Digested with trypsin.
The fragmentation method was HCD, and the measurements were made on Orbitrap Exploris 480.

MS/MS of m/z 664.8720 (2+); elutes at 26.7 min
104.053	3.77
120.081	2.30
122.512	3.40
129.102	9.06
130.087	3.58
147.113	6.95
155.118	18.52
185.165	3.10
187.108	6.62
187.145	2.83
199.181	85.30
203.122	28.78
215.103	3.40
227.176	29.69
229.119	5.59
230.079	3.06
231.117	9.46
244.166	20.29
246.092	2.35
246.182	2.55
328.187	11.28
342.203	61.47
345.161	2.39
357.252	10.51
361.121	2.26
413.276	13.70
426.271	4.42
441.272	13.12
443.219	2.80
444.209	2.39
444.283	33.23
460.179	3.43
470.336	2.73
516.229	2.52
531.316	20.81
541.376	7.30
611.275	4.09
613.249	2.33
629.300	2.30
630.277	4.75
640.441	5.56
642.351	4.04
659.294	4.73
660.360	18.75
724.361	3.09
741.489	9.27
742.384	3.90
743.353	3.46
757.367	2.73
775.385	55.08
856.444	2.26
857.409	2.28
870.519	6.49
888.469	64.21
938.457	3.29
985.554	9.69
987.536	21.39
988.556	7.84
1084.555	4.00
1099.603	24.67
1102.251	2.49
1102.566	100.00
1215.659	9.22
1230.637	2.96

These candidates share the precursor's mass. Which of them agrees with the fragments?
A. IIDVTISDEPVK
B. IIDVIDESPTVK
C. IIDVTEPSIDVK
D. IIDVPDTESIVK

Choice B, IIDVIDESPTVK.

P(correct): 0.99
Fragment annotation: {"y1": 147.113, "y2": 246.182, "y4": 444.283, "y5": 531.316, "y6": 660.360, "y7": 775.385, "y8": 888.469, "y9": 987.536, "y10": 1102.566, "y11": 1215.659, "b2": 227.176, "b3": 342.203, "b4": 441.272, "y1-H2O": 129.102, "y1-NH3": 130.087, "y4-H2O": 426.271, "y6-H2O": 642.351, "y10-H2O": 1084.555, "a2": 199.181, "a4": 413.276, "internal-DV-CO": 187.108, "internal-DV": 215.103, "internal-ID": 229.119, "internal-IDV": 328.187}